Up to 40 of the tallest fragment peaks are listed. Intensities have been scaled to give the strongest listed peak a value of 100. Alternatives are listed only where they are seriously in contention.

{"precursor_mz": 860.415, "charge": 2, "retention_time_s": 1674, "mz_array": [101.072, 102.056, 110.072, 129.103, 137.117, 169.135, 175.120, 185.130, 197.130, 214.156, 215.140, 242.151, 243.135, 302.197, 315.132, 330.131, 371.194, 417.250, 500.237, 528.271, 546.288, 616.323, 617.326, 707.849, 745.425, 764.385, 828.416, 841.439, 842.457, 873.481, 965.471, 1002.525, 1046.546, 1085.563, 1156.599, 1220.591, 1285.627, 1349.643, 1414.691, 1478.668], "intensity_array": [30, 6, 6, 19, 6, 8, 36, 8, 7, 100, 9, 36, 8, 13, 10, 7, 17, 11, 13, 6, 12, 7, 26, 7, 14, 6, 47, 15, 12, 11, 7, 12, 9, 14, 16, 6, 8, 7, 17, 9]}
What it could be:
#1 [Carbamidomethyl]-ALEEAM[Oxidation]EQKAELER, 70%
#2 something unlisted, 30%
Neutral mass: 1718.815 Da
Assigned peaks: 101.072: a1+; 102.056: imm(E); 175.120: y1+; 214.156: a2+; 215.140: internal LE-CO; 242.151: b2+; 243.135: internal LE; 330.131: internal EEA; 371.194: b3+; 417.250: y3+; 500.237: b4+; 546.288: y4+; 617.326: y5+; 745.425: y6+; 828.416: precursor-CH4SO++; 873.481: y7+; 1002.525: y8+; 1085.563: y9-CH4SO+; 1156.599: y10-CH4SO+; 1220.591: y10+; 1349.643: y11+; 1414.691: y12-CH4SO+

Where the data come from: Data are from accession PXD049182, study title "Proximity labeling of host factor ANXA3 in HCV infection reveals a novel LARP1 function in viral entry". Experimental condition: organism: Homo sapiens; hepatitis C virus; strain: Huh7.5; material: cell lysate streptavidin pull-down; extract: biotinylated proteins, streptavidin enrichment, in-gel trypsin digest. The peptides result from digestion with trypsin. Measured on Q Exactive (HCD).